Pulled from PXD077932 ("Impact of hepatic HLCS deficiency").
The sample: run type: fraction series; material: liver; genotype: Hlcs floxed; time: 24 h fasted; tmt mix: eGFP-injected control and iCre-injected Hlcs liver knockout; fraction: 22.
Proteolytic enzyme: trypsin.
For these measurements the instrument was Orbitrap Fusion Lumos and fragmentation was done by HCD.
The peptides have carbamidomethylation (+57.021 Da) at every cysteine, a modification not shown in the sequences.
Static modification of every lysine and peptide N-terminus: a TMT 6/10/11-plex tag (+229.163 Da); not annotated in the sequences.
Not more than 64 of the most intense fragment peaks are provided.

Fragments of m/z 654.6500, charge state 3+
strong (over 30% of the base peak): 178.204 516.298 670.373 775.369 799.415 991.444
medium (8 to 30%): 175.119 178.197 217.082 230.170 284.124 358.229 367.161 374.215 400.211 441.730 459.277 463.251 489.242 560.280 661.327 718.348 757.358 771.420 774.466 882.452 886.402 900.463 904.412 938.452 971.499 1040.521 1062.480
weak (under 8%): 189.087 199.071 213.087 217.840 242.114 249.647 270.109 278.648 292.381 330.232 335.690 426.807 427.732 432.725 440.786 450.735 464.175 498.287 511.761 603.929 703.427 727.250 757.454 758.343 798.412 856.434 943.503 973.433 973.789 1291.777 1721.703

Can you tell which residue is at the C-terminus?
Residue: arginine (R).

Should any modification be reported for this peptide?
No modifications to list.

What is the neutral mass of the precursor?
Computed: 1960.928 Da. Method: (m/z − 1.00728) × 3.

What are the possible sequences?
QTGPGETASEGGTADQAR
Chance of being right: 99%

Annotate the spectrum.
775.369  y8
516.298  b3
799.415  b6
991.444  y10
670.373  b5
374.215  y3
900.463  b7
904.412  y9
718.348  y7
771.420  a6
358.229  b1
882.452  b7-H2O
560.280  y5
459.277  b2
971.499  b8
489.242  y4
175.119  y1
284.124  int PGE
661.327  y6
757.358  y8-H2O
1040.521  b9-H2O
217.082  int SE
886.402  y9-H2O
1062.480  y11
230.170  cleaved tag
498.287  b3-H2O
199.071  int SE-H2O
973.433  y10-H2O
758.343  y8-NH3
189.087  int SE-CO
330.232  a1
943.503  a8

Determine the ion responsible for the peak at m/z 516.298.
The annotation at m/z 516.298 is b3, which stands for the first 3 residues (QTG), charge 1+.

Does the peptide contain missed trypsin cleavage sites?
It has none.